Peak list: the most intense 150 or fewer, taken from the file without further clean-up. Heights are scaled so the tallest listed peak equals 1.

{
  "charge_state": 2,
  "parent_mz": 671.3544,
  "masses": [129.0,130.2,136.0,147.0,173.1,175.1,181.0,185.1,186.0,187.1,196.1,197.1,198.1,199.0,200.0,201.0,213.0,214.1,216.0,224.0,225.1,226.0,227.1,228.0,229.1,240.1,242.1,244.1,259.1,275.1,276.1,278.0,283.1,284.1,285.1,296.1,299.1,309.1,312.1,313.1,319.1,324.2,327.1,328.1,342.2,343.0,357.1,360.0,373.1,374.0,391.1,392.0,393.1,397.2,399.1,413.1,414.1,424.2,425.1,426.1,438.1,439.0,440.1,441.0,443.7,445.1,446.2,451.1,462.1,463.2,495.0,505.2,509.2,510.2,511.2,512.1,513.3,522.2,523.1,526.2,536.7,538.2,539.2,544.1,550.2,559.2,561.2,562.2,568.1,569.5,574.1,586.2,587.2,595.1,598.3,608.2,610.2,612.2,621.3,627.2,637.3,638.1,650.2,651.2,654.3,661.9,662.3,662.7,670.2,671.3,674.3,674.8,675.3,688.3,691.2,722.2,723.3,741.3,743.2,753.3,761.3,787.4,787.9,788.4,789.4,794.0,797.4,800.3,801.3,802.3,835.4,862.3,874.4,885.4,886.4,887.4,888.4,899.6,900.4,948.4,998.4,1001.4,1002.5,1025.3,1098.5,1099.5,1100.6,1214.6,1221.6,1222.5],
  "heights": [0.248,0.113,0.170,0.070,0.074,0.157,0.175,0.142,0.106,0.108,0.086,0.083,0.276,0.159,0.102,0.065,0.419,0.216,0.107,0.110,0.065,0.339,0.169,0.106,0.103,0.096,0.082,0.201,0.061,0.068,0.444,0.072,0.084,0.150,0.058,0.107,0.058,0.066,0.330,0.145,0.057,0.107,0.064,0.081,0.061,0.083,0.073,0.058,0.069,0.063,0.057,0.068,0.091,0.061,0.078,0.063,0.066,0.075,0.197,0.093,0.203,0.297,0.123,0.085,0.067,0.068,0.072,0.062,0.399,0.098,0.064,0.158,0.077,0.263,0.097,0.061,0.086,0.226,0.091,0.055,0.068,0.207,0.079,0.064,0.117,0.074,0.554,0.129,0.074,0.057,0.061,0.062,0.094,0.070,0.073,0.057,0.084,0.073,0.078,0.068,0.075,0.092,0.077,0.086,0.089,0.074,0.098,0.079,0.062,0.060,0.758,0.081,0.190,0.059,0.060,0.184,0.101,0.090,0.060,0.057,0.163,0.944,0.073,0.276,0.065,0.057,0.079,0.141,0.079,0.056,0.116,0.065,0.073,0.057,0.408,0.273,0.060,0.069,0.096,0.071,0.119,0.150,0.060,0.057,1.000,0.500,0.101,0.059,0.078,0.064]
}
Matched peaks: y1 +R (175.1) | y2 +T (276.1) | y4 +GE (462.1) | y5 +V (561.2) | y6 +L (674.3) | y7 +L (787.4) | y8 +V (886.4) | y9 +D (1001.4) | y10 +P (1098.5) | b2 +QD (244.1) | y2-NH3 (259.1) | y4-NH3 (445.1) | y5-NH3 (544.1) | b2-H2O (226.0) | b4-H2O (438.1) | b4-NH3 (439.0) | b5-NH3 (538.2) | b6-H2O (650.2) | b6-NH3 (651.2) | a2 (216.0) | a7 (753.3) | prec-H2O++ (662.3) | b4-NH3 isotope (440.1) | y4 isotope (463.2) | b5-NH3 isotope (539.2) | y5 isotope (562.2) | y8 isotope (887.4) | y9 isotope (1002.5) | y10 isotope (1099.5)
Shortlist:
#1 QDPDVLLVGETR, probability 99%
Formula: C57H96N16O21
Theoretical neutral mass: 1340.6936 Da
Bonds covered: 9 of 11
Protein match: Type II secretion system protein E (Tery_1748, Q114R6)
Species: Trichodesmium erythraeum
Neutral mass: 1340.694 Da

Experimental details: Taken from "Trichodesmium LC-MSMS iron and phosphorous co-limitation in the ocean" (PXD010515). Derived from Trichodesmium erythraeum IMS101. Recorded for this sample: strain: IMS101. Digest: trypsin. Data acquired on Orbitrap Fusion. Fragment tolerance: 0.5 m/z.